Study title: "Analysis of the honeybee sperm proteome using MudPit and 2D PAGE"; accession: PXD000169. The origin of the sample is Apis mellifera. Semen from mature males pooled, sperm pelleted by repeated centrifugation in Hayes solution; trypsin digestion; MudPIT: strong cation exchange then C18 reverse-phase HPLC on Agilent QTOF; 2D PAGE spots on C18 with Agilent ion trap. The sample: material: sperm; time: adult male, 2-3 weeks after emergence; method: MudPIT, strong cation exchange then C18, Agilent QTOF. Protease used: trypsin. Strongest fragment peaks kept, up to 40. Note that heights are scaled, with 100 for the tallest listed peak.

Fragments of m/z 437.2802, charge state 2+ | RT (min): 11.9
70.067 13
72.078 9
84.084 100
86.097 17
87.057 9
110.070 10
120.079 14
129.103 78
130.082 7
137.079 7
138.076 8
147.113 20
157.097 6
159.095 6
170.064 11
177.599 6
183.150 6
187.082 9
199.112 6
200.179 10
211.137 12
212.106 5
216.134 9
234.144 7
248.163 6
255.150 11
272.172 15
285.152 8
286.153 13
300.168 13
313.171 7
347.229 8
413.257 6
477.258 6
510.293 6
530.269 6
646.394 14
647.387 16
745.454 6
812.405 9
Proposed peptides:
* KVWILSK (95%)
Theoretical neutral mass: 872.5484 Da
Mass error: -2.9 ppm
Share of listed intensity explained: 34%
Backbone bonds with an ion: 5 of 6
Protein: Multiple inositol polyphosphate phosphatase 1 (100578307, A0A7M7G9X0)
Residues: 126-132
Protein's organism: Apis mellifera
Termini: one end was not made by the enzyme
Stretches of unproven order: W3-I4
Annotation:
70.067 13 n/a
72.078 9 imm V
84.084 100 n/a
86.097 17 imm L/I
87.057 9 n/a
110.070 10 n/a
120.079 14 n/a
129.103 78 y(1)-H2O+
130.082 7 n/a
137.079 7 n/a
138.076 8 n/a
147.113 20 y(1)+
157.097 6 n/a
159.095 6 n/a
170.064 11 n/a
177.599 6 n/a
183.150 6 n/a
187.082 9 n/a
199.112 6 n/a
200.179 10 a(2)+
211.137 12 n/a
212.106 5 n/a
216.134 9 y(2)-H2O+
234.144 7 y(2)+
248.163 6 n/a
255.150 11 n/a
272.172 15 n/a
285.152 8 n/a
286.153 13 n/a
300.168 13 n/a
313.171 7 n/a
347.229 8 y(3)+
413.257 6 internal WIL
477.258 6 n/a
510.293 6 n/a
530.269 6 n/a
646.394 14 y(5)+
647.387 16 n/a
745.454 6 y(6)+
812.405 9 n/a